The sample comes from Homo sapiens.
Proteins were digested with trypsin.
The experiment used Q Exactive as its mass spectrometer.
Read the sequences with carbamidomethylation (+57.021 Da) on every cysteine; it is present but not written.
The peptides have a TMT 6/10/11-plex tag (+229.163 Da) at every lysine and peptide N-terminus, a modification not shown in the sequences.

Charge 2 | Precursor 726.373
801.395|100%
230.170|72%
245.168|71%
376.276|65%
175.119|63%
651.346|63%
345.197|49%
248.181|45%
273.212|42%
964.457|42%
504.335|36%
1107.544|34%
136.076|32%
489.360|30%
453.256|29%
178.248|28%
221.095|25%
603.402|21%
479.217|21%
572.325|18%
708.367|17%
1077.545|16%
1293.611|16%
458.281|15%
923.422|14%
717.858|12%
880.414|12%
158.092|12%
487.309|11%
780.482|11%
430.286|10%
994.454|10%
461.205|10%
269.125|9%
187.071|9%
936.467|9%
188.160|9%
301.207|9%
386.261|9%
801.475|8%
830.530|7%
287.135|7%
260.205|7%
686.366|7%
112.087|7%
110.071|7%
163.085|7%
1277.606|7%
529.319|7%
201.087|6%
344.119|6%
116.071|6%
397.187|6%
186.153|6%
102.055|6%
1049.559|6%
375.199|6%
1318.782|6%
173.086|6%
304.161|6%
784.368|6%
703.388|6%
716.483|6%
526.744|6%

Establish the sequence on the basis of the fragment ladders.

The precursor has m/z 726.373 and charge 2+, which gives a neutral mass of 1450.731 Da.

Starting from water plus a proton (19.018), the y series reads from the C-terminus:
y1 175.119: +156.101 = R
y2 304.161: +129.042 = E
y3 375.199: +71.038 = A
y5 651.346: +276.147 = possibly L/I + Y
y7 880.414: +229.068 = possibly D + N
y8 994.454: +114.040 = N
y9 1107.544: +113.090 = L/I
Last y ion to whole peptide (MH+): 344.19 = D with the terminal +229.16

b ladder as read from the N-terminus, with a proton (1.007) as the base:
b1 345.197: +344.190 = D with the terminal +229.16
b2 458.281: +113.084 = L/I
b3 572.325: +114.044 = N
b4 686.366: +114.041 = N
b5 801.395: +115.029 = D
b6 964.457: +163.062 = Y
b7 1077.545: +113.088 = L/I
From the last b ion to the whole peptide (MH+, less water): 356.18 = a gap (residues unknown)

The match is the peptide DINNDYLAER. Its calculated mass is 1450.726 Da. The steps do not tell L from I, so the letters chosen there are not shown by the ladders.

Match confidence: very high
Labelled peaks:
801.395	b5
230.170	cleaved tag
175.119	y1
651.346	y5
345.197	b1
964.457	b6
1107.544	y9
136.076	Imm-Y
572.325	b3
1077.545	b7
458.281	b2
717.858	precursor-NH3^2
880.414	y7
158.092	y1-NH3
430.286	a2
994.454	y8
936.467	a6
287.135	y2-NH3
686.366	b4
112.087	Imm-R-NH3
201.087	internal AE
344.119	internal NND
102.055	Imm-E
375.199	y3
304.161	y2
784.368	b5-NH3